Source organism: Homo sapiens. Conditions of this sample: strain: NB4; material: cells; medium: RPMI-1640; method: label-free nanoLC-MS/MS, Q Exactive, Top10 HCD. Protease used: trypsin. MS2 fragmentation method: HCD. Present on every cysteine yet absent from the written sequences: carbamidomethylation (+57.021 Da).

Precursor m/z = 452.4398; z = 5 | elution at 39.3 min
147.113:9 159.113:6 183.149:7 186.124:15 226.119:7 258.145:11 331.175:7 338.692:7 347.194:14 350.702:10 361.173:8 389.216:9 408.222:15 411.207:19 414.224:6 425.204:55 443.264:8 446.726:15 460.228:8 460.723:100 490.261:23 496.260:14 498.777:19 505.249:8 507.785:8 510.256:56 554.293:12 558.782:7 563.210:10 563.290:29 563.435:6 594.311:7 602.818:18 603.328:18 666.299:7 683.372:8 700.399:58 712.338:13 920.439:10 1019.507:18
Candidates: {"AQHVFQ[Deamidated]HAVPQEGKPITNQK": 0.50, "AQ[Deamidated]HVFQHAVPQEGKPITNQK": 0.50}
Source protein: Bleomycin hydrolase (BLMH, Q13867)
Residues: 49-68
Organism: Homo sapiens
Neutral mass: 2257.163 Da
Fragment assignments (top candidate):
y1 147.113
y3 389.216
y4 490.261
y6 700.399
y6(2+) 350.702
y8(2+) 443.264
y9(2+) 507.785
b6 712.338
b7(2+) 425.204
b8 920.439
b8(2+) 460.723
b9 1019.507
b9(2+) 510.256
b10(2+) 558.782
y2-NH3 258.145
y6-NH3 683.372
y9-H2O(2+) 498.777
internal GK 186.124
internal PQ 226.119
internal PITNQ 554.293